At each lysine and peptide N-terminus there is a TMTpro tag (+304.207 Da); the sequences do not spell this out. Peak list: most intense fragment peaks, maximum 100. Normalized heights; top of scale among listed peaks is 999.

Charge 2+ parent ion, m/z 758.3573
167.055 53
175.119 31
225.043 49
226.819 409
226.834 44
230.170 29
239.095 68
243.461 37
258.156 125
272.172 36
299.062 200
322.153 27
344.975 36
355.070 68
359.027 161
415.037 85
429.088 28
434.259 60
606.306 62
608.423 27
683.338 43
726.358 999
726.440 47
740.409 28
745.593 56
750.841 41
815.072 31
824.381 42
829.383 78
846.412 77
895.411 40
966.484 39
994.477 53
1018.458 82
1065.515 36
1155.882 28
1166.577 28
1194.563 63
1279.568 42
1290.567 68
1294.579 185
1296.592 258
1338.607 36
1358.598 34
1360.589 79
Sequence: EGDW[Dioxidation]AVAEM[Oxidation]R (40%)
Observed mass: 1514.700 Da
Assigned peaks: 175.119 y1, 258.156 y2-CH4SO, 322.153 y2, 434.259 b1, 606.306 b3, 726.358 prec-CH4SO++, 824.381 b4, 846.412 y7-CH4SO, 895.411 b5, 966.484 a6, 994.477 b6, 1018.458 y9-CH4SO, 1065.515 b7, 1194.563 b8

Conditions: Digest: trypsin. Instrument = Orbitrap Fusion Lumos.